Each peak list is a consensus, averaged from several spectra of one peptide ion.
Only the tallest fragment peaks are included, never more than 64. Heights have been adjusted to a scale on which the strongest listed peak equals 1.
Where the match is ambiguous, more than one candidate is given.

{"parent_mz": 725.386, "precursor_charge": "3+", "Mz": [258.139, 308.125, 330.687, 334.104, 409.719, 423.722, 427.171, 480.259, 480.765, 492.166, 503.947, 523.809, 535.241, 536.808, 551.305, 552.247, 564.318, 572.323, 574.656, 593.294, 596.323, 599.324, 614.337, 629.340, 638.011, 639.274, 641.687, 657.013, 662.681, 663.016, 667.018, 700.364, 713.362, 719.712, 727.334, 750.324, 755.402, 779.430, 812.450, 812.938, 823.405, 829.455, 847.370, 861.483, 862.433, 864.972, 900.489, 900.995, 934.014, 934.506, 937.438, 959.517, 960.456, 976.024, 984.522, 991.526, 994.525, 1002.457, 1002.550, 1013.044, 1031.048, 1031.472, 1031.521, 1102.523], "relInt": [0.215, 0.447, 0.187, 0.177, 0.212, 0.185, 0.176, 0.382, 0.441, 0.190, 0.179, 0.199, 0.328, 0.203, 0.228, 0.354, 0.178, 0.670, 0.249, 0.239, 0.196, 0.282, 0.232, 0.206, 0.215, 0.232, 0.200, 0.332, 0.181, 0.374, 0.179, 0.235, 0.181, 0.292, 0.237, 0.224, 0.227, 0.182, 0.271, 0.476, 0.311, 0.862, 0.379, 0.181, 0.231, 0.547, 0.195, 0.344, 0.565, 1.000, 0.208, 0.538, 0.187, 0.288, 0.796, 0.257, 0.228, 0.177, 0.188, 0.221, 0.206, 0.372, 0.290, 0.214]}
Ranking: {"IPIQAHEGLIAALAHSPFTGM": 0.99}
Mods: none
Explained intensity: 44%
Backbone bonds with an ion: 13 of 20
Peaks accounted for: 934.51 is b18 2+ isotope, 984.52 is b19 2+, 572.32 is b11 2+, 934.01 is b18 2+, 959.52 is b9, 308.13 is y3, 480.77 is b9 2+ isotope, 480.26 is b9 2+, 847.37 is y8, 1031.47 is y10, 552.25 is y5, 719.71 is parent-NH3 3+, 976.02 is b19-NH3 2+, 599.32 is b12-NH3 2+, 639.27 is y6, 1013.04 is b20 2+, 1102.52 is y11, 1031.05 is y20 2+, 536.81 is b10 2+, 330.69 is b6 2+, 960.46 is y9, 423.72 is b8 2+

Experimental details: Material from Zea mays was analysed. The experiment used CID for fragmentation.